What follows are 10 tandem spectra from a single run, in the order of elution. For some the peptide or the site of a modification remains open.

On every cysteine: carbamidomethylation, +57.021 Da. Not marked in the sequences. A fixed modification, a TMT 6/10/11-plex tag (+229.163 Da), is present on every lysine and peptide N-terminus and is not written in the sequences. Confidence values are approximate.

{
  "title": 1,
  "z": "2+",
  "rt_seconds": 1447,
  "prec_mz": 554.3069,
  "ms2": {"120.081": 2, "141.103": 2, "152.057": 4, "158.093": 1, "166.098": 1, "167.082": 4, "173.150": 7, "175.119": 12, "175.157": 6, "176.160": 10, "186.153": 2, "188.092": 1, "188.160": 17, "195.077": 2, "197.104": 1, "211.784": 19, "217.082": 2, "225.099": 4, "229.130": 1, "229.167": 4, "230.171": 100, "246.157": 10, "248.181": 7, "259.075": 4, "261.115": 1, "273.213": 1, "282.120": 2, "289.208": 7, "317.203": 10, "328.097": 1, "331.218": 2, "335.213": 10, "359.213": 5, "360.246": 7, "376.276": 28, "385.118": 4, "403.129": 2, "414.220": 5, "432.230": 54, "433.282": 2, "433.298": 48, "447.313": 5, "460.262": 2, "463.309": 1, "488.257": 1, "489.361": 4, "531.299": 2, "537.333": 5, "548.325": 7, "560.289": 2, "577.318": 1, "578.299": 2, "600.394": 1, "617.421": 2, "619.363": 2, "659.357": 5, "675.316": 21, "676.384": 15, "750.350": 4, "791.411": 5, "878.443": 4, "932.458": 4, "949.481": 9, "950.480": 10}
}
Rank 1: not identified
Neutral mass: 1106.599 Da

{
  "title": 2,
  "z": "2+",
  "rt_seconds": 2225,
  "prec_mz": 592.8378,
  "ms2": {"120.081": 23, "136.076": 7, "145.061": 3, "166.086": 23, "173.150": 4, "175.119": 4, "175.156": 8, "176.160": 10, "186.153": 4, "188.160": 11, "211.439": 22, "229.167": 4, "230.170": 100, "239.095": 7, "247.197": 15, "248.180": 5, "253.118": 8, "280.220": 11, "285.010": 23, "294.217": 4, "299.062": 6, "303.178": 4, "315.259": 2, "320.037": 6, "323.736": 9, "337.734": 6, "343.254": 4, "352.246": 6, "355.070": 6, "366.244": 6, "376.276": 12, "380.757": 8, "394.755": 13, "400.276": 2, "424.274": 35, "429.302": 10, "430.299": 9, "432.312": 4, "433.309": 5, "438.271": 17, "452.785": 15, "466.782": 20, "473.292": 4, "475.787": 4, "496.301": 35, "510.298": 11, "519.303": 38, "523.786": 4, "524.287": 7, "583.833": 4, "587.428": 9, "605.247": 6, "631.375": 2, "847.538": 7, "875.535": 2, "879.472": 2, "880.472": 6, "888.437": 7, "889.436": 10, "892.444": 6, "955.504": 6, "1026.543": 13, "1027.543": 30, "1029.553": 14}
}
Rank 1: KSGGSGSF
How sure: 60%
Runners-up: none in contention
Neutral mass: 1183.661 Da
What each peak is: 120.081 -> imm F, 166.086 -> y1+, 230.170 -> whole tag, 253.118 -> y2+, 394.755 -> b4++, 438.271 -> b5++, 466.782 -> b6++, 510.298 -> b7++, 583.833 -> prec-H2O++, 587.428 -> b1+, 847.538 -> a5+, 875.535 -> b5+

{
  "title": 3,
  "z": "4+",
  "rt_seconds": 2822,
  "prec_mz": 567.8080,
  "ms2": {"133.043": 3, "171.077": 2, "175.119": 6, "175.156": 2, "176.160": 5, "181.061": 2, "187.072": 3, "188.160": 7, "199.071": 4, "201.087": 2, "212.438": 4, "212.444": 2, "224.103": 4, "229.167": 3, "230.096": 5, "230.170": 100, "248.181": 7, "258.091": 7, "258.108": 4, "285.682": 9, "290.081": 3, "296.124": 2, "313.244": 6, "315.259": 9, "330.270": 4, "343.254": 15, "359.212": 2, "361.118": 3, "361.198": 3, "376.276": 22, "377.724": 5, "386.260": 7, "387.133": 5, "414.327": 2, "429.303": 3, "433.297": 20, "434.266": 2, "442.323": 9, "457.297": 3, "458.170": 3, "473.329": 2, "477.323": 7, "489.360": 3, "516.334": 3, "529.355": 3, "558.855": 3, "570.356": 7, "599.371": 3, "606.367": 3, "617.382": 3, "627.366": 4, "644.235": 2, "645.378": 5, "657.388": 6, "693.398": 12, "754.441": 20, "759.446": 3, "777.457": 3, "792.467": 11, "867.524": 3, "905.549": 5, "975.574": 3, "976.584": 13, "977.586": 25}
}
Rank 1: none found
Neutral mass: 2267.203 Da

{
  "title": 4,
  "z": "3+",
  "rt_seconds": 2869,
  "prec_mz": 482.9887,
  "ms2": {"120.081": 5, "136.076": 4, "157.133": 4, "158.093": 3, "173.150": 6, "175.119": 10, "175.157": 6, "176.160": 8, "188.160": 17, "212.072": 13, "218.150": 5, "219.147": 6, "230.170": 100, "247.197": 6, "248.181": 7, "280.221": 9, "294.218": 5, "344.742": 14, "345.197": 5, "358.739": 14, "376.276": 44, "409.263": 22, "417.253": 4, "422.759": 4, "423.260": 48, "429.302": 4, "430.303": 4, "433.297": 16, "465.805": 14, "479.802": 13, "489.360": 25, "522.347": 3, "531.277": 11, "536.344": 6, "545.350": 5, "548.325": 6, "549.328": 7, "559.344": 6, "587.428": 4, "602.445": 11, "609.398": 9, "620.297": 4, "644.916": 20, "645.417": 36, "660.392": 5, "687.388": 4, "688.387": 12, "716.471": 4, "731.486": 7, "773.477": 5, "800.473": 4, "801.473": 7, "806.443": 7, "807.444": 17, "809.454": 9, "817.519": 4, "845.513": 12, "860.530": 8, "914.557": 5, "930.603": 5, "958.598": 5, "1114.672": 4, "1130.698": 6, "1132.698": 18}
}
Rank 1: unknown
Neutral mass: 1445.944 Da

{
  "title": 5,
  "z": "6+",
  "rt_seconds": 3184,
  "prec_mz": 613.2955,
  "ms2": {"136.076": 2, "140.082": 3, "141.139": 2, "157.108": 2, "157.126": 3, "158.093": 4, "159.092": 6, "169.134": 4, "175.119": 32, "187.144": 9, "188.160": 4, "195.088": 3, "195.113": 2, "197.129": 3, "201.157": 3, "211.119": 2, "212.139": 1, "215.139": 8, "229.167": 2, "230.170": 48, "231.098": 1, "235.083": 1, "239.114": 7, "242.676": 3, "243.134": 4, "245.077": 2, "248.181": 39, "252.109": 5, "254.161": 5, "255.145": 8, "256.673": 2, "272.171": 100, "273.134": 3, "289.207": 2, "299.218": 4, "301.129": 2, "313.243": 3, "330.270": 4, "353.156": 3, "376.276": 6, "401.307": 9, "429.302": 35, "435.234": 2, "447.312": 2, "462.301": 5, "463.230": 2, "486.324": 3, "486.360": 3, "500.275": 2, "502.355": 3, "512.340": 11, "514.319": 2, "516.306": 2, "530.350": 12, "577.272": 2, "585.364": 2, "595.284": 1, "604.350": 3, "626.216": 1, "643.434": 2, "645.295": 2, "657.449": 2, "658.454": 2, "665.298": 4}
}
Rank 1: no peptide assigned
Neutral mass: 3673.729 Da

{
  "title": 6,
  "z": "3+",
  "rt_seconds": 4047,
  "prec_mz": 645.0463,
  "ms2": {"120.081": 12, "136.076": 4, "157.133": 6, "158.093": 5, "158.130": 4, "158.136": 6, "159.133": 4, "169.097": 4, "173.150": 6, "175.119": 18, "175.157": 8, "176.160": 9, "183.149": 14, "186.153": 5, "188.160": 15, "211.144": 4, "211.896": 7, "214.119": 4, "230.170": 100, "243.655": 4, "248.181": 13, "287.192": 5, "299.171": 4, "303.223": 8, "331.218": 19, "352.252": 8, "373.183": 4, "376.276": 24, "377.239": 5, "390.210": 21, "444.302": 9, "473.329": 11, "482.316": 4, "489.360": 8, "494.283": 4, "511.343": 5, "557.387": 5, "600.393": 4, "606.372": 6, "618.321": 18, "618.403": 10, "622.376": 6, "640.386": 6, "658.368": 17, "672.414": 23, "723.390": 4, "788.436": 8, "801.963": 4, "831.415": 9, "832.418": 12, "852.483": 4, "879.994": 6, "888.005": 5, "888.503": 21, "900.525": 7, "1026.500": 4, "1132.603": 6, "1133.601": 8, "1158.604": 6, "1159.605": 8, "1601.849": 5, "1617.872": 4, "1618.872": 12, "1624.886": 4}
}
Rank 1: no reliable match
Neutral mass: 1932.117 Da

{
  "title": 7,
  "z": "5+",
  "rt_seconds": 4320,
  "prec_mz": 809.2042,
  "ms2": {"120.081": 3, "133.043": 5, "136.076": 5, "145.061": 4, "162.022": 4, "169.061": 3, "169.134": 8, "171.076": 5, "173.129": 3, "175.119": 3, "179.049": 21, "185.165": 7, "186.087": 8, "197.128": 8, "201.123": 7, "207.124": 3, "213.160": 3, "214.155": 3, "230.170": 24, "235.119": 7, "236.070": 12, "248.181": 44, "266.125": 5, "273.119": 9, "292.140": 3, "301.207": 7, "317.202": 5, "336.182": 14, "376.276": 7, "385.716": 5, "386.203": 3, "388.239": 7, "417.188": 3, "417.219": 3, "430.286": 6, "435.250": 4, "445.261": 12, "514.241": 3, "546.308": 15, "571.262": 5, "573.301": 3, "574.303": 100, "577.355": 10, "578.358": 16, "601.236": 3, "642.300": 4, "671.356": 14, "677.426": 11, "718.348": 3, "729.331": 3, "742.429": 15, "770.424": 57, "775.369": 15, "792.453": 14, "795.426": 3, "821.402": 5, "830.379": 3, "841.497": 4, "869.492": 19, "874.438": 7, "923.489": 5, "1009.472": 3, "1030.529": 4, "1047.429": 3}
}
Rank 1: SQEPISSEDSVAPRSPLDMASSRSSDAVRPVGQVDR
How sure: 55%
Runners-up: none in contention
Neutral mass: 4040.985 Da
What each peak is: 175.119 -> y1+, 230.170 -> whole tag, 273.119 -> y2-NH3+, 317.202 -> b1+, 385.716 -> y7++, 445.261 -> b2+, 546.308 -> a3+, 574.303 -> b3+, 671.356 -> b4+

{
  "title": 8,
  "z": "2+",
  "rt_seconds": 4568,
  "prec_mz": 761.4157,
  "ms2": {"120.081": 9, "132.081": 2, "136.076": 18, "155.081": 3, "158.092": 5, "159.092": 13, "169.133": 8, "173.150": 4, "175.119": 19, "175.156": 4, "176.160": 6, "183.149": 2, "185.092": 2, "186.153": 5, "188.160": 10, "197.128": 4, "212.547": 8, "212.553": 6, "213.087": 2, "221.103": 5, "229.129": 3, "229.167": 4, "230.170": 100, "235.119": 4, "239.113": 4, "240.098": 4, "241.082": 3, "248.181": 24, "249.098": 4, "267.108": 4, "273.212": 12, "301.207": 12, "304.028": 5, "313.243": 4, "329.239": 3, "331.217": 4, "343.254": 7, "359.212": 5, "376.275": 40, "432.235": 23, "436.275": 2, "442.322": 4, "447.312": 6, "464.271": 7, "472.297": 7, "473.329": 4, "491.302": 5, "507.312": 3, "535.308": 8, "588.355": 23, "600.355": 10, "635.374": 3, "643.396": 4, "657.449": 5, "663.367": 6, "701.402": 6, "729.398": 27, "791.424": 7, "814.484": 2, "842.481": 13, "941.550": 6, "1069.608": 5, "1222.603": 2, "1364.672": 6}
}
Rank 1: unknown
Neutral mass: 1520.817 Da
Several fragments fit a peptide of similar m/z: ELQELVQYPVEHPDK [z=3] - 376.275 -> y1+, 472.297 -> b2+, 491.302 -> y2+, 588.355 -> y3+, 600.355 -> b3+, 729.398 -> b4+, 842.481 -> b5+, 941.550 -> b6+, 1069.608 -> b7+

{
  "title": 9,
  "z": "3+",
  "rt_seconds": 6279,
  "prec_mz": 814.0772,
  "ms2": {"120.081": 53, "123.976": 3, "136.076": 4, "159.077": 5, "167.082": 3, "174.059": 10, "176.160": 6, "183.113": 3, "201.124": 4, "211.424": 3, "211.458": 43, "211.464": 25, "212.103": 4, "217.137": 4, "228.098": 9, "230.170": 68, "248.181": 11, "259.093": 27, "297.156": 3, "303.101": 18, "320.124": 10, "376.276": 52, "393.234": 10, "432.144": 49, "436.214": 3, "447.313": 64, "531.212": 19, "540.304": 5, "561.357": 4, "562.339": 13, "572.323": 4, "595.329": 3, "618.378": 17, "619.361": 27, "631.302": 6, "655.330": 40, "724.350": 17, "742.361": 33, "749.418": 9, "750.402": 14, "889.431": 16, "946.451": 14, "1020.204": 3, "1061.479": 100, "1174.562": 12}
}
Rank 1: none found
Neutral mass: 2439.210 Da
Several fragments fit a peptide of similar m/z: YFDSFGDLSSASAIMGNAK [z=3] - 376.276 -> y1+, 447.313 -> y2+, 540.304 -> b2+, 561.357 -> y3+, 618.378 -> y4+, 655.330 -> b3+, 742.361 -> b4+, 749.418 -> y5+, 889.431 -> b5+, 946.451 -> b6+, 1061.479 -> b7+, 1174.562 -> b8+

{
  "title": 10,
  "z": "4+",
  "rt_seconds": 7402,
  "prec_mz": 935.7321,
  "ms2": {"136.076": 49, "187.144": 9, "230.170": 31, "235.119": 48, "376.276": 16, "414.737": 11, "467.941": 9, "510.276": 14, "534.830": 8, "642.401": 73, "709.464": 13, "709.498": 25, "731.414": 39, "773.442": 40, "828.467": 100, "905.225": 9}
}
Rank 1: AIIDMYTEGVADLEIMILYYPHMPPEEK
How sure: 60%
Runners-up: none in contention
Neutral mass: 3738.899 Da
What each peak is: 136.076 -> imm Y, 230.170 -> whole tag, 235.119 -> internal PH, 376.276 -> y1+, 414.737 -> y5++, 642.401 -> b4+, 731.414 -> y4+, 773.442 -> b5+, 828.467 -> y5+

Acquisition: Biological source: Mus musculus. Mice were colonized from birth with the minimal microbiota Oligo-MM with or without Extibacter muris and fed a low-fat or high-fat diet for eight weeks. Liver proteomes were measured by TMT-labelled untargeted proteomics to assess the effect of E. muris colonization. The sample: material: liver. Protease used: trypsin. Instrument: Q Exactive HF.